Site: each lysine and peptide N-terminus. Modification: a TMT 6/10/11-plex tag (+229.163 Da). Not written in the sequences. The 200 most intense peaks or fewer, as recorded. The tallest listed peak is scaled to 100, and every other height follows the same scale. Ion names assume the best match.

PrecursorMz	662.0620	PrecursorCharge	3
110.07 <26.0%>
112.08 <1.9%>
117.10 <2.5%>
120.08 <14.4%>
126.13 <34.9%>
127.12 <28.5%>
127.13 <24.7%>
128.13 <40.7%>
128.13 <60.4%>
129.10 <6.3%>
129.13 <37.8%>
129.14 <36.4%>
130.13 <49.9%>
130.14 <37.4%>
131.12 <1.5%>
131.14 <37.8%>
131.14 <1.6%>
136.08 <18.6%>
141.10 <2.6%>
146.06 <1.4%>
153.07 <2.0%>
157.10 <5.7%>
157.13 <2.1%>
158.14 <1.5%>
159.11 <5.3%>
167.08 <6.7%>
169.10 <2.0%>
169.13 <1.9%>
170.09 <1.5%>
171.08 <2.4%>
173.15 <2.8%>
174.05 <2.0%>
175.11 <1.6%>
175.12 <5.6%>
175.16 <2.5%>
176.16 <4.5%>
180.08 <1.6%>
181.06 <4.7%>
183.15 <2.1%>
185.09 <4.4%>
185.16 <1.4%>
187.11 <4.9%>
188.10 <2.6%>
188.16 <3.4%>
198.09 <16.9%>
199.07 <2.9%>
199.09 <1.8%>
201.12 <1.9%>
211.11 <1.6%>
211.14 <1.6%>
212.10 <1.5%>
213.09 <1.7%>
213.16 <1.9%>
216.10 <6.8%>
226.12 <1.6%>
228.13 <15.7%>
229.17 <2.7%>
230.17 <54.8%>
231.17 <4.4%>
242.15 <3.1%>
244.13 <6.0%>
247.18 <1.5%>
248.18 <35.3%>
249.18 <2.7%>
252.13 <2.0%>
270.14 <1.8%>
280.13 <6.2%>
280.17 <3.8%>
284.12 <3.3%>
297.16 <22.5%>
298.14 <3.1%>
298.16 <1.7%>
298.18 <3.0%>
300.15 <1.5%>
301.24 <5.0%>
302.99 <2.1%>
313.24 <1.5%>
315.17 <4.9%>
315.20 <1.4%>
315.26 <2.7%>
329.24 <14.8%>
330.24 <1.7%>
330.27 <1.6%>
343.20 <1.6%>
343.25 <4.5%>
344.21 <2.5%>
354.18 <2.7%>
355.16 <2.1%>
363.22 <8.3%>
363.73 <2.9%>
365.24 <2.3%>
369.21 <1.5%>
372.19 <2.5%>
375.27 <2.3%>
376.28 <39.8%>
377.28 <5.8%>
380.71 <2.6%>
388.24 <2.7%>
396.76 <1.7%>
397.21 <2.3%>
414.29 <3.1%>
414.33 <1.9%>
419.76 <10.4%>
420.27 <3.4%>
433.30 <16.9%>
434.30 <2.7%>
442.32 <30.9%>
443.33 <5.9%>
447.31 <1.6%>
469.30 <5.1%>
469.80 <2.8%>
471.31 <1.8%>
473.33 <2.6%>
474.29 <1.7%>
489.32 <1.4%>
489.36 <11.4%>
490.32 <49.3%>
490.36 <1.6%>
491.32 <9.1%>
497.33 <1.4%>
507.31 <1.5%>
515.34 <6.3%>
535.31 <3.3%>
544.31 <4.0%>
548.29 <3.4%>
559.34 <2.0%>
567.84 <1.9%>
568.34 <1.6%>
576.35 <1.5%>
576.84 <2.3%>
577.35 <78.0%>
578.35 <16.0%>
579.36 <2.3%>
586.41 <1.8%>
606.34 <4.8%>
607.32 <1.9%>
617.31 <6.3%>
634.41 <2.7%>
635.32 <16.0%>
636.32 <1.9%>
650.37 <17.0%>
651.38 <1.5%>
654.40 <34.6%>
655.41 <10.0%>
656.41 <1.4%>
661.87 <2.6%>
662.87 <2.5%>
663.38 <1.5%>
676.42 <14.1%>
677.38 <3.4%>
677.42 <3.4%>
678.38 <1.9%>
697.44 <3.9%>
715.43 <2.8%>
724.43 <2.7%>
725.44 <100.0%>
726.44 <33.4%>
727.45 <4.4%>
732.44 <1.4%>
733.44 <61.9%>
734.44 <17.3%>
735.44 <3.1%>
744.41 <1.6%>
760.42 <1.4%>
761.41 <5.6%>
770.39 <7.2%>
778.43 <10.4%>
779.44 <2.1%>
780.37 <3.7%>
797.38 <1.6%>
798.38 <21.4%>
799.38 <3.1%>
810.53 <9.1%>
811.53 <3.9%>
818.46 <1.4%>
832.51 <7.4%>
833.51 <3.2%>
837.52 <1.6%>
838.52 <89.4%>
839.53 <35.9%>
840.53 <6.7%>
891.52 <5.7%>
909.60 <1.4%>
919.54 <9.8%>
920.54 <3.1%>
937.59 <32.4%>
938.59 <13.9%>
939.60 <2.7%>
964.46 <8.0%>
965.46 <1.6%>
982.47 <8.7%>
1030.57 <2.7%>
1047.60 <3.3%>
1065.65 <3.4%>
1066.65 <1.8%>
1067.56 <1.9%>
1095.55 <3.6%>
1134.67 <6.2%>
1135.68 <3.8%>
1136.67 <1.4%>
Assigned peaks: 126.13 tag reporter, 127.12 tag reporter, 127.13 tag reporter, 128.13 tag reporter, 128.13 tag reporter, 129.10 int(VG-CO), 129.13 tag reporter, 129.14 tag reporter, 130.13 tag reporter, 130.14 tag reporter, 131.14 tag reporter, 131.14 tag reporter, 157.10 int(VG), 159.11 int(SV-CO), 169.10 int(SV-H2O), 183.15 int(LP-CO), 185.09 int(PD-CO), 185.16 int(IV-CO), 187.11 int(SV), 188.10 int(QS-CO), 198.09 int(QS-H2O), 199.09 int(QS-H2O) M+1, 211.14 int(LP), 213.09 int(PD), 213.16 int(IV), 216.10 int(QS), 226.12 int(SVG-H2O), 228.13 int(VQ), 230.17 cleaved tag, 231.17 cleaved tag M+1, 244.13 int(SVG), 284.12 int(PDA), 297.16 int(VQS-H2O), 298.16 int(VQS-H2O) M+1, 300.15 int(DAI), 301.24 a1, 315.17 int(VQS), 329.24 b1, 330.24 b1 M+1, 343.20 int(SVGV), 372.19 int(QSVG), 376.28 y1, 377.28 y1 M+1, 397.21 int(LPDA), 414.33 a2, 433.30 y2, 434.30 y2 M+1, 442.32 b2, 443.33 b2 M+1, 490.32 y3, 491.32 y3 M+1, 559.34 y4-H2O, 577.35 y4, 578.35 y4 M+1, 579.36 y4 M+2, 654.40 b4, 655.41 b4 M+1, 656.41 b4 M+2, 676.42 y5, 677.42 y5 M+1, 697.44 a5, 715.43 y6-H2O, 725.44 b5, 726.44 b5 M+1, 727.45 b5 M+2, 733.44 y6, 734.44 y6 M+1, 735.44 y6 M+2, 810.53 a6, 811.53 a6 M+1, 832.51 y7, 833.51 y7 M+1, 838.52 b6, 839.53 b6 M+1, 840.53 b6 M+2, 909.60 a7, 919.54 y8, 920.54 y8 M+1, 937.59 b7, 938.59 b7 M+1, 939.60 b7 M+2, 1030.57 y9-NH3, 1047.60 y9, 1065.65 b8, 1066.65 b8 M+1, 1134.67 b9-H2O, 1135.68 b9-H2O M+1, 1136.67 b9-H2O M+2
Likeliest peptide: VLPDAIVQSVGVSGGK
Match confidence: very strong
Alternatives: none close
Mods: only the fixed ones | Chemical formula: C83[13C]8H156N20[15N]2O26 | Monoisotopic mass: 1983.1770 Da | Mass error: -6.5 ppm | Share of listed intensity explained: 75% | Bonds covered: 14 of 15 | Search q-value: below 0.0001 | Order not shown by the fragments: P3-D4

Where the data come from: organism=Equus caballus. Snap-frozen gluteal muscle in RIPA buffer; FASP trypsin digest; C18 desalting; TMT10 labelling, pooled; OFFGEL fractionation into 12 fractions; EASY-nLC 1200 C18 nano-LC; Q Exactive HF-X, top 20 HCD. Sample details: strain: Warmblood; material: gluteus medius muscle; mixed groups: myofibrillar myopathy and control horses in one TMT10 set; extract: RIPA buffer protein extract, tryptic peptides. Digestion: trypsin.